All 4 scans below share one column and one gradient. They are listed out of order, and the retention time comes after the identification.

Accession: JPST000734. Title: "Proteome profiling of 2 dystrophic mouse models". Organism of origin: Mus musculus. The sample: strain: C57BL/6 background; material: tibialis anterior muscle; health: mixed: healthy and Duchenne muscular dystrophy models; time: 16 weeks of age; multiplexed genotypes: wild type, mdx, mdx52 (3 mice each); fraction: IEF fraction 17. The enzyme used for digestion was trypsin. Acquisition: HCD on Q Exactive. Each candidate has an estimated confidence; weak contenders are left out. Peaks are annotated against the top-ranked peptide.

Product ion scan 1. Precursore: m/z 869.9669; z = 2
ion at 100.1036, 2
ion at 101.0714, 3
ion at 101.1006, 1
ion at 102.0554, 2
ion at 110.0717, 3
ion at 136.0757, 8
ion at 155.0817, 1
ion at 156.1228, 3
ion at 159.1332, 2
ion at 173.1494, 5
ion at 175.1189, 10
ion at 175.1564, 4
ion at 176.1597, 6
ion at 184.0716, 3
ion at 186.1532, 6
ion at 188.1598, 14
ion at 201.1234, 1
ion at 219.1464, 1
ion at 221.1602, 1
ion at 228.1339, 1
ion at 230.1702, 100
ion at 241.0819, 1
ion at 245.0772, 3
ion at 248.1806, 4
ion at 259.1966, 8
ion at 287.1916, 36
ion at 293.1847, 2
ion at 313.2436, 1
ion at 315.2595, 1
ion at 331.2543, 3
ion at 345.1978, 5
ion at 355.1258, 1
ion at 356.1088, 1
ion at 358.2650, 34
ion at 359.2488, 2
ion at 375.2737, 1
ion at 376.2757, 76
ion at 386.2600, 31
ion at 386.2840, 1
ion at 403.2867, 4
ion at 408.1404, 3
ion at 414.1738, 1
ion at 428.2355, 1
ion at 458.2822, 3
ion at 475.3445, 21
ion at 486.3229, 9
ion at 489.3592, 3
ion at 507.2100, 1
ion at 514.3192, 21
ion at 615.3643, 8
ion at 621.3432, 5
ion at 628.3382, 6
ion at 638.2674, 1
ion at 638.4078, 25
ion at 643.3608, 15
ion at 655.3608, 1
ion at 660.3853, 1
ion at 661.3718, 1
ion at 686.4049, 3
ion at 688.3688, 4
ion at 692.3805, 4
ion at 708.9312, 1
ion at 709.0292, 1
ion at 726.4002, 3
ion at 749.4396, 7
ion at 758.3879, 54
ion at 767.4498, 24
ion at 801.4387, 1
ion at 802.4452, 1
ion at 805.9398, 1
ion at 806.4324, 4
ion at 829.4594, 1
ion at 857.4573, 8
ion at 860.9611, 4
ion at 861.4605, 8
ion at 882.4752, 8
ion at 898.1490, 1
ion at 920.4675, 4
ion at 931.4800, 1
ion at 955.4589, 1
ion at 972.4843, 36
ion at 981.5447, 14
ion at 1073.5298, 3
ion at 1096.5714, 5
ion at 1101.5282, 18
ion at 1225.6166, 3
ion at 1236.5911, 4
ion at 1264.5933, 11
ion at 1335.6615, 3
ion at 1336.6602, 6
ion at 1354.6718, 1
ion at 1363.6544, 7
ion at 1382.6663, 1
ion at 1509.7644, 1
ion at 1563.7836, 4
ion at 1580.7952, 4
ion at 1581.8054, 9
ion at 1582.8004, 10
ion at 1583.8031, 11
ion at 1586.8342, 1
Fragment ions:
* 101.0714 = imm Q
* 102.0554 = imm E
* 136.0757 = imm Y
* 228.1339 = int. VQ
* 230.1702 = tag ion
* 245.0772 = int. ED
* 259.1966 = a1+
* 287.1916 = b1+
* 358.2650 = a2+
* 359.2488 = y1-NH3+
* 376.2757 = y1+
* 386.2600 = b2+
* 408.1404 = int. DEY
* 475.3445 = y2+
* 486.3229 = a3+
* 507.2100 = int. VDEY
* 514.3192 = b3+
* 615.3643 = a4+
* 638.4078 = y3+
* 643.3608 = b4+
* 749.4396 = y4-H2O+
* 758.3879 = b5+
* 767.4498 = y4+
* 829.4594 = a6+
* 857.4573 = b6+
* 860.9611 = parent-H2O++
* 861.4605 = parent-NH3++
* 882.4752 = y5+
* 955.4589 = b7-NH3+
* 972.4843 = b7+
* 981.5447 = y6+
* 1073.5298 = a8+
* 1096.5714 = y7+
* 1101.5282 = b8+
* 1225.6166 = y8+
* 1236.5911 = a9+
* 1264.5933 = b9+
* 1335.6615 = y9-H2O+
* 1363.6544 = b10+
Top candidate: (tmt)-GVQEDVDEYVK(tmt) [confident]
RT: 44.2 min

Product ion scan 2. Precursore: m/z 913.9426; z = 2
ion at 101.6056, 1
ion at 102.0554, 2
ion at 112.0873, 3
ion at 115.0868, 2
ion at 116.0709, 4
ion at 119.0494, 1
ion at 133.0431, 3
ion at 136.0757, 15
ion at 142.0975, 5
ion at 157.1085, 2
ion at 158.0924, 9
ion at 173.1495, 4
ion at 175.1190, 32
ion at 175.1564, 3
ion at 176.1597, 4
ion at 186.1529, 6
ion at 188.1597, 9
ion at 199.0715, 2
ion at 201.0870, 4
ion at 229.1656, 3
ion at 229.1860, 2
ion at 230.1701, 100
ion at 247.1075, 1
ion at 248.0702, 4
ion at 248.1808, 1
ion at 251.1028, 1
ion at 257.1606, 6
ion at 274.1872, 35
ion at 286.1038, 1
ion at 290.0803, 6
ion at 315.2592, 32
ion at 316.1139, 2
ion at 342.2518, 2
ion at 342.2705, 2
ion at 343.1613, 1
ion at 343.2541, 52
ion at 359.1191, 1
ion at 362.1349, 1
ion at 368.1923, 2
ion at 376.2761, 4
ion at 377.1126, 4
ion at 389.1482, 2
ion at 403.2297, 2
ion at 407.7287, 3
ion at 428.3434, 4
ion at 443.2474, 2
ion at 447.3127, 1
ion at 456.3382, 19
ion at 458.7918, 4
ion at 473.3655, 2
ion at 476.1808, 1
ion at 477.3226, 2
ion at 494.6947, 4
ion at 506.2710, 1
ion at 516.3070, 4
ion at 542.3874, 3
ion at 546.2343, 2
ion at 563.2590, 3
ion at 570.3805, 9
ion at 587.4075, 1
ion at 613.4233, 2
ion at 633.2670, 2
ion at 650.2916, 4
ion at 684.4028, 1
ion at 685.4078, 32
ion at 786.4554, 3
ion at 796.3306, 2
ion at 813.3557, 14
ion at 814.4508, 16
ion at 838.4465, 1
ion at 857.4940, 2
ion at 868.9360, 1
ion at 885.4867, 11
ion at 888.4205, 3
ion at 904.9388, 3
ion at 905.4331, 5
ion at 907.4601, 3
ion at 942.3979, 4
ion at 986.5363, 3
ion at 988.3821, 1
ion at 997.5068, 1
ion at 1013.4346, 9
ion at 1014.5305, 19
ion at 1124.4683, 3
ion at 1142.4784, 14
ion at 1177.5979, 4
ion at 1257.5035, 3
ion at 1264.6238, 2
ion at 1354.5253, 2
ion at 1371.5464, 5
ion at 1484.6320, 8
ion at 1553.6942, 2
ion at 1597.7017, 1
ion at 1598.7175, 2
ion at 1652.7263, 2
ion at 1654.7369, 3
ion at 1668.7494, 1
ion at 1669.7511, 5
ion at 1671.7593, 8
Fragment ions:
* 102.0554 = imm E
* 112.0873 = imm R-NH3
* 133.0431 = imm C(cam)
* 136.0757 = imm Y
* 157.1085 = y1-H2O+
* 158.0924 = y1-NH3+
* 175.1190 = y1+
* 201.0870 = int. EA
* 230.1701 = tag ion
* 248.0702 = int. SC(cam)
* 251.1028 = int. YS
* 257.1606 = y2-NH3+
* 274.1872 = y2+
* 290.0803 = int. C(cam)E
* 315.2592 = a1+
* 316.1139 = int. DEA
* 343.1613 = int. LND
* 343.2541 = b1+
* 359.1191 = int. NDE
* 377.1126 = int. SC(cam)E
* 389.1482 = int. C(cam)EV
* 403.2297 = y3+
* 428.3434 = a2+
* 456.3382 = b2+
* 476.1808 = int. SC(cam)EV
* 542.3874 = a3+
* 546.2343 = y4-NH3+
* 563.2590 = y4+
* 570.3805 = b3+
* 633.2670 = y5-NH3+
* 650.2916 = y5+
* 685.4078 = b4+
* 786.4554 = a5+
* 796.3306 = y6-NH3+
* 813.3557 = y6+
* 814.4508 = b5+
* 857.4940 = a6+
* 885.4867 = b6+
* 904.9388 = parent-H2O++
* 905.4331 = parent-NH3++
* 942.3979 = y7+
* 986.5363 = a7+
* 997.5068 = b7-NH3+
* 1013.4346 = y8+
* 1014.5305 = b7+
* 1124.4683 = y9-H2O+
* 1142.4784 = y9+
* 1177.5979 = b8+
* 1257.5035 = y10+
* 1264.6238 = b9+
* 1354.5253 = y11-NH3+
* 1371.5464 = y11+
* 1484.6320 = y12+
* 1553.6942 = b11+
Top candidate: (tmt)-LLNDEAEYSC(cam)EVR [confident]
RT: 44.4 min

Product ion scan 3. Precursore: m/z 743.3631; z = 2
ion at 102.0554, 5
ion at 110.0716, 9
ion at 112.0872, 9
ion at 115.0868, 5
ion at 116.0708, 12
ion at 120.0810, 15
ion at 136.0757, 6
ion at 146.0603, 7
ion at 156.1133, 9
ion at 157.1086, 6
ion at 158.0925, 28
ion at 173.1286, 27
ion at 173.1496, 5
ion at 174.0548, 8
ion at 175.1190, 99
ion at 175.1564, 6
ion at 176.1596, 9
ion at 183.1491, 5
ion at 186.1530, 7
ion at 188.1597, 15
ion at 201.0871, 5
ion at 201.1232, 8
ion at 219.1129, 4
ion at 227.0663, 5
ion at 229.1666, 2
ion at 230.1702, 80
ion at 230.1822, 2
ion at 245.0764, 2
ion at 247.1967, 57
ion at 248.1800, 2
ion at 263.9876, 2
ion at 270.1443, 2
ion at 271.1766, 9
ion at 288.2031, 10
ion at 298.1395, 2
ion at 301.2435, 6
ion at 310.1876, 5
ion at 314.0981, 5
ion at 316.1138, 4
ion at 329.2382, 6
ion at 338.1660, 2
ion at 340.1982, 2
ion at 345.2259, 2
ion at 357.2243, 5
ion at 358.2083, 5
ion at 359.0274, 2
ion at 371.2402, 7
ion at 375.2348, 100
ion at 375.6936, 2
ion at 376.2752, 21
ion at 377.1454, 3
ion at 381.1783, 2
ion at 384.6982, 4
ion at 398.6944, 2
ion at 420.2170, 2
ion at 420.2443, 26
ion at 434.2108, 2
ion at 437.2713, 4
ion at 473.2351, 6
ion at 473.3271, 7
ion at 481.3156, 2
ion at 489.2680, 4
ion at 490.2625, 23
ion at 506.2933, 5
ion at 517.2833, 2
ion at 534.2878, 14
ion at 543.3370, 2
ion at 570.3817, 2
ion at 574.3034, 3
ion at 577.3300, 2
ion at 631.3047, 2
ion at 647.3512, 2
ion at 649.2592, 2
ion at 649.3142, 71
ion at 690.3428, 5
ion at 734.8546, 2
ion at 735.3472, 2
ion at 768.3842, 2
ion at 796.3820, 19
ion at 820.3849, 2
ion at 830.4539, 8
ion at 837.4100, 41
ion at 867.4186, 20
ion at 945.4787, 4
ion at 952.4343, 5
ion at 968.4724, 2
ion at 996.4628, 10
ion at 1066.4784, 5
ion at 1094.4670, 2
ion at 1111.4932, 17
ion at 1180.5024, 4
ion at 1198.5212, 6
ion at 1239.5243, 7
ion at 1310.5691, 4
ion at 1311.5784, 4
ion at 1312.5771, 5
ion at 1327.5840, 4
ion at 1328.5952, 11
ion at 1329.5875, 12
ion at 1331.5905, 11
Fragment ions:
* 102.0554 = imm E
* 112.0872 = imm R-NH3
* 120.0810 = imm F
* 157.1086 = y1-H2O+
* 158.0925 = y1-NH3+
* 173.1286 = int. SL-CO
* 175.1190 = y1+
* 201.0871 = int. AE
* 201.1232 = int. SL
* 219.1129 = int. FA
* 227.0663 = int. ED-H2O
* 230.1702 = tag ion
* 245.0764 = int. ED
* 271.1766 = y2-NH3+
* 288.2031 = y2+
* 316.1138 = int. AED
* 357.2243 = y3-H2O+
* 358.2083 = y3-NH3+
* 375.2348 = y3+
* 377.1454 = int. NDF
* 420.2443 = b1+
* 473.2351 = y4-NH3+
* 490.2625 = y4+
* 506.2933 = a2+
* 534.2878 = b2+
* 631.3047 = b3-H2O+
* 649.3142 = b3+
* 690.3428 = y6+
* 734.8546 = parent-NH3++
* 768.3842 = a4+
* 796.3820 = b4+
* 820.3849 = y7-NH3+
* 837.4100 = y7+
* 867.4186 = b5+
* 952.4343 = y8+
* 968.4724 = a6+
* 996.4628 = b6+
* 1066.4784 = y9+
* 1094.4670 = b7-NH3+
* 1111.4932 = b7+
* 1180.5024 = b8-H2O+
* 1198.5212 = b8+
Top candidate: (tmt)-W(kyn)NDFAEDSLR [fairly confident]
RT: 46.9 min

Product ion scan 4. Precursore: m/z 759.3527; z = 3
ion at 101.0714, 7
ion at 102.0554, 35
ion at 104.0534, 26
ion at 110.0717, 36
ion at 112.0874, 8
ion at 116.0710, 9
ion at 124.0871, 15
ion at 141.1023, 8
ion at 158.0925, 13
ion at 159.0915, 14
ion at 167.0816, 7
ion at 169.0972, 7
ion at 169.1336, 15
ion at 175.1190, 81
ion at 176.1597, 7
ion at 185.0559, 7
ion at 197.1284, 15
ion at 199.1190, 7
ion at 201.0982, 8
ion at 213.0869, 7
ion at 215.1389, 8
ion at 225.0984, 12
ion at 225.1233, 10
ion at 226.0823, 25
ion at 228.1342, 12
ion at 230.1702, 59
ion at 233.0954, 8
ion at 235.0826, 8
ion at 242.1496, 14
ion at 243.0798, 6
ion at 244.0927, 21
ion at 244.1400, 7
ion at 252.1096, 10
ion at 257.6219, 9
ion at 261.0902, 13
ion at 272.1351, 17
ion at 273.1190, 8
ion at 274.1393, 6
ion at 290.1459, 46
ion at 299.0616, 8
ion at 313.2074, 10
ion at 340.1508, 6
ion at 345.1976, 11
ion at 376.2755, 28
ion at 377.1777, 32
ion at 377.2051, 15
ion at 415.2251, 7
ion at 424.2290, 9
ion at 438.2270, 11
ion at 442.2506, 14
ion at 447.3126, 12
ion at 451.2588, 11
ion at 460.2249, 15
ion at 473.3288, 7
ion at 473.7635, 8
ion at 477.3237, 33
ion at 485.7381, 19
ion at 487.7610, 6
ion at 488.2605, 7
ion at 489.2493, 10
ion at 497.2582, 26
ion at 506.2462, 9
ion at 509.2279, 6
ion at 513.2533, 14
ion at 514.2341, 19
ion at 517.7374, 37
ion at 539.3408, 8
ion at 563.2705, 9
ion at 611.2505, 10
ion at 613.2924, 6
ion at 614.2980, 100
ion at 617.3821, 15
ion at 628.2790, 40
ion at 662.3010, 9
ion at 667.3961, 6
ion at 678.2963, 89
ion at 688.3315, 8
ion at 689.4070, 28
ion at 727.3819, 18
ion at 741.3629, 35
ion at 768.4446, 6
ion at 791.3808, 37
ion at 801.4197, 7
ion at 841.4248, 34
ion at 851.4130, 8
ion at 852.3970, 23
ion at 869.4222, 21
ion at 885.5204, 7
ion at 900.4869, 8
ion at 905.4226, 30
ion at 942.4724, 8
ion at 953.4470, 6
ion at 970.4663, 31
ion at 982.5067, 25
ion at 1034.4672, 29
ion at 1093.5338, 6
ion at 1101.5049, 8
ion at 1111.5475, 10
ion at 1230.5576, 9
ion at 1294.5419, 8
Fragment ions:
* 101.0714 = imm Q
* 102.0554 = imm E
* 104.0534 = imm M
* 110.0717 = imm H
* 112.0874 = imm R-NH3
* 158.0925 = y1-NH3+
* 175.1190 = y1+
* 230.1702 = tag ion
* 257.6219 = y4++
* 272.1351 = y2-H2O+
* 273.1190 = y2-NH3+
* 290.1459 = y2+
* 377.1777 = y3+
* 377.2051 = b1+
* 442.2506 = b2-CH4SO+
* 506.2462 = b2+
* 514.2341 = y4+
* 563.2705 = b3+
* 611.2505 = y5-NH3+
* 614.2980 = b4-CH4SO+
* 628.2790 = y5+
* 678.2963 = b4+
* 727.3819 = b5-CH4SO+
* 741.3629 = y6+
* 791.3808 = b5+
* 841.4248 = b6-CH4SO+
* 851.4130 = y7-H2O+
* 852.3970 = y7-NH3+
* 869.4222 = y7+
* 905.4226 = b6+
* 970.4663 = b7-CH4SO+
* 982.5067 = y8+
* 1034.4672 = b7+
* 1093.5338 = y9-H2O+
* 1101.5049 = b8-CH4SO+
* 1111.5475 = y9+
* 1230.5576 = b9-CH4SO+
* 1294.5419 = b9+
Top candidate: (tmt)-M(ox)EGDLNEMEIQLNHSN(deam)R [confident]
RT: 43.3 min